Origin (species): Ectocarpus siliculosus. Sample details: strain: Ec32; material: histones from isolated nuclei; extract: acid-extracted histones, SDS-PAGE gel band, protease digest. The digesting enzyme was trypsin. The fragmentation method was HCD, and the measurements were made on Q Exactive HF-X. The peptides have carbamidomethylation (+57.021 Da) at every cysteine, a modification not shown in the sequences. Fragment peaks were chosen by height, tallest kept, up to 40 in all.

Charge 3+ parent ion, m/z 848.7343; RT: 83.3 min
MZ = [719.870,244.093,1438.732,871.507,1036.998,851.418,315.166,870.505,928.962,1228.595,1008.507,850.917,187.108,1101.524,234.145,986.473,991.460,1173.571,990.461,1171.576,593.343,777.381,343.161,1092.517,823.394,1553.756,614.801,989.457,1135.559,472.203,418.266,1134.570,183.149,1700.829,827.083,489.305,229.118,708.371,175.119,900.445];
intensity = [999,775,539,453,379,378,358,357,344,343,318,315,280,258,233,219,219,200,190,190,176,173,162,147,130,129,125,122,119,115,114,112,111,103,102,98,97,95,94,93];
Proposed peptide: GADVETDGVFDPLGYGKDDASLFR
Match confidence: 0.99
Alternatives: n/a
Mods: none | Monoisotopic mass: 2543.1816 Da | Precursor mass error: -0.2 ppm | Bonds covered: 16 of 23 | Neutral mass: 2543.181 Da | Order taken from the database: G1-D3, P12-L13, G16-K17, A20-F23
Marked peaks: y1 175.119, internal VE 229.118, b3 244.093, a4 315.166, b4 343.161, b5 472.203, y5 593.343, y11++ 614.801, y6 708.371, y13++ 719.870, y14++ 777.381, y7 823.394, y15++ 850.917, y15++ M+1 851.418, y16++ 900.445, y17++ 928.962, y18++ 986.473, y9 1008.507, y19++ 1036.998, y20-H2O++ 1092.517, y20++ 1101.524, y10 1171.576, y11 1228.595, y13 1438.732, y14 1553.756, y15 1700.829